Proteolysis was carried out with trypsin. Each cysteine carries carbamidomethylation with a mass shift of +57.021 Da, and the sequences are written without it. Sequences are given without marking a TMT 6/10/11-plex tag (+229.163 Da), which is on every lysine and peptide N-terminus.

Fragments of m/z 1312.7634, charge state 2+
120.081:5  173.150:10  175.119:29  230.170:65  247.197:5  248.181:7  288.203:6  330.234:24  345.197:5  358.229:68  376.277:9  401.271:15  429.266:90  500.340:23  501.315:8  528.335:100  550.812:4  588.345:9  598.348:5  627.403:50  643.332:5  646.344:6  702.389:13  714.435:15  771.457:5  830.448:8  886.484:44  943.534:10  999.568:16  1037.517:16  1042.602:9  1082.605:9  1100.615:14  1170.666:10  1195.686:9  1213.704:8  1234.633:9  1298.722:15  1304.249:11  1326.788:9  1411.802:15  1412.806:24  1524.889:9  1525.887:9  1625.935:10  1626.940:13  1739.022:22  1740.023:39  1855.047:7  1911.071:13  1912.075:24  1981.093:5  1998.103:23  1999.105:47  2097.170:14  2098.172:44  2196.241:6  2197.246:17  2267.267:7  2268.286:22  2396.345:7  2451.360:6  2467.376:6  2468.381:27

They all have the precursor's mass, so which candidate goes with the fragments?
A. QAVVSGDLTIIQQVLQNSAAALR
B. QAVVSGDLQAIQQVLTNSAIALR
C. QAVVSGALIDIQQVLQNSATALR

Which one? A, QAVVSGDLTIIQQVLQNSAAALR. b and y ions with a match: 30 for A, 17 for B and 14 for C.

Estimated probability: 90%
Peaks accounted for:
175.119 → y1
288.203 → y2
501.315 → y5
588.345 → y6
702.389 → y7
830.448 → y8
943.534 → y9
1042.602 → y10
1170.666 → y11
1298.722 → y12
1411.802 → y13
1524.889 → y14
1625.935 → y15
1739.022 → y16
1911.071 → y18
1998.103 → y19
2097.170 → y20
2196.241 → y21
2267.267 → y22
358.229 → b1
429.266 → b2
528.335 → b3
627.403 → b4
714.435 → b5
771.457 → b6
886.484 → b7
999.568 → b8
1100.615 → b9
1213.704 → b10
1326.788 → b11
1082.605 → b9-H2O
1195.686 → b10-H2O
330.234 → a1
401.271 → a2
500.340 → a3
1304.249 → precursor-NH3(2+)
230.170 → tag ion
1412.806 → y13 M+1
1525.887 → y14 M+1
1626.940 → y15 M+1
1740.023 → y16 M+1
1912.075 → y18 M+1
1999.105 → y19 M+1